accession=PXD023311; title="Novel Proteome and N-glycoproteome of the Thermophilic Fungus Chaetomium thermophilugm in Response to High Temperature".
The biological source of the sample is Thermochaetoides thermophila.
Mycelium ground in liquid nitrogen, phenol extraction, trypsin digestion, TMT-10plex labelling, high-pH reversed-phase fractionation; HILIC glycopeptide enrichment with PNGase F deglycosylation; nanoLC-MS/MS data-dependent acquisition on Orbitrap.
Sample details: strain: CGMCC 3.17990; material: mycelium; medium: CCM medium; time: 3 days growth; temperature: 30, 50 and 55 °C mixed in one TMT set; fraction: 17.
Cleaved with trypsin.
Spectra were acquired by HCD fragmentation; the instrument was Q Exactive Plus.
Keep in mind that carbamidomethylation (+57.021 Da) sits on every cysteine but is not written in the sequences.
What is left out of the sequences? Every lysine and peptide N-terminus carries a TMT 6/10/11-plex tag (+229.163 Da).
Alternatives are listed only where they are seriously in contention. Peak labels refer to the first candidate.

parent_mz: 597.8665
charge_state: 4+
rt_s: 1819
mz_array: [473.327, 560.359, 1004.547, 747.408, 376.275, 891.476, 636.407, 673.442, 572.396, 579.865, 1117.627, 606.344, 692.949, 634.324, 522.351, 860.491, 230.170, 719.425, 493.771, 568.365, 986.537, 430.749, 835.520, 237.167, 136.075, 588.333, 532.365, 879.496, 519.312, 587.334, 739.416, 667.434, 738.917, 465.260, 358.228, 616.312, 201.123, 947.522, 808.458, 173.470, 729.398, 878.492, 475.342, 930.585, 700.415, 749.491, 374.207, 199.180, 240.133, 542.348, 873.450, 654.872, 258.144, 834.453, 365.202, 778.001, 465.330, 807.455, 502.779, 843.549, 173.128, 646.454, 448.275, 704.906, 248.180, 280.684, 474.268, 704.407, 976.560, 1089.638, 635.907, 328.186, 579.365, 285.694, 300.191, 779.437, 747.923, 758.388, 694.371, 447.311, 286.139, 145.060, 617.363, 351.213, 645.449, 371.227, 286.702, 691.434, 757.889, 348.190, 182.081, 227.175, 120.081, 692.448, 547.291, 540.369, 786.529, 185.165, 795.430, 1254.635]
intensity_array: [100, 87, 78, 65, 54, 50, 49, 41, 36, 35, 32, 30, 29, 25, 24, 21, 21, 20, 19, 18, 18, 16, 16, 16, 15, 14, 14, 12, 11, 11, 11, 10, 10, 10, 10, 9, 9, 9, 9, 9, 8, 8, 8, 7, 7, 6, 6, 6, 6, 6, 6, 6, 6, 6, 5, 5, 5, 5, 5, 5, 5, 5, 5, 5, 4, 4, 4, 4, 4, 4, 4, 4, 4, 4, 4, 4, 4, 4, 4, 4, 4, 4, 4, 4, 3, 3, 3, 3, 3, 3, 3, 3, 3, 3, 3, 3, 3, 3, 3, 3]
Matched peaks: y1 +K = 376.275; y2 +V = 475.342; y3 +P = 572.396; y3^2 = 286.702; y4^2 +K = 465.330; y5^2 +N = 522.351; y6^2 +D = 579.865; y7^2 +I = 636.407; y8^2 +L = 692.949; y9^2 +L = 749.491; y10^2 +G = 778.001; y11^2 +N[+0.9840] = 835.520; b2 +AF = 448.275; b3 +A = 519.312; b4 +S = 606.344; b5 +L = 719.425; b6 +N[+0.9840] = 834.453; b7 +G = 891.476; b4-18 = 588.333; a5 = 691.434; int. SL-28 = 173.128; int. LL-28 = 199.180; int. SL = 201.123; int. LL = 227.175; int. LN[+0.9840]G = 286.139; int. DNK = 587.334; int. IDNK = 700.415; immonium F = 120.081; cleaved tag = 230.170
ID: AFASLN[+0.9840]GLLIDNKPVK (0.99)
Formula: C102[13C]12H189N22[15N]3O29
Calculated monoisotopic mass: 2387.4397 Da
Mass error: -1.2 ppm
Matched intensity: 36%
Bond coverage: 14 of 15
From protein: Putative RNA annealing protein (CTHT_0005620, G0RY68)
Location: 155-170
Species: Chaetomium thermophilum
Measured neutral mass: 2387.437 Da
Residues whose order the peaks leave open: A1-F2